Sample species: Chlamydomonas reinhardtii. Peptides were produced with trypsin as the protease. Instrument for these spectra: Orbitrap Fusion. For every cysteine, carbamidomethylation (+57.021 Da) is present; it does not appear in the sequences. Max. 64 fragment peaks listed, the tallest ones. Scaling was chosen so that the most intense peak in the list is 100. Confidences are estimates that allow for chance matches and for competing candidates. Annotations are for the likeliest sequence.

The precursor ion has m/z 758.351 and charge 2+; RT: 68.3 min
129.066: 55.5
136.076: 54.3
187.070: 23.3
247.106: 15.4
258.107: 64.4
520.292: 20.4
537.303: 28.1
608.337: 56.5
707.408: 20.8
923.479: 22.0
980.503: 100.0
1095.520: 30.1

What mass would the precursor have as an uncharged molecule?
By the relation M = (m/z − 1.00728) × 2, M is 1514.687 Da.

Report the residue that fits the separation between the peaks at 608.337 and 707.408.
Subtraction gives 99.071, which matches the residue mass of valine (V) (99.068).

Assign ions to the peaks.
537.303 (y5) | 608.337 (y6) | 707.408 (y7) | 923.479 (y9) | 980.503 (y10) | 1095.520 (y11) | 129.066 (b2) | 258.107 (b3) | 187.070 (GE internal) | 136.076 (immonium Y)

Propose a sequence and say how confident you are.
AGEYDGSEVAGGYIK
Estimated probability: 99%

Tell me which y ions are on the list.
y5, y6, y7, y9, y10 and y11.

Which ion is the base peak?
For m/z 980.503, the assignment is y10: the last 10 residues (GSEVAGGYIK), charge 1+.

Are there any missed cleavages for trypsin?
Zero.

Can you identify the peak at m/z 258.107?
Ion: b3. m/z: 258.107. Corresponds to the first 3 residues (AGE), charge 1+.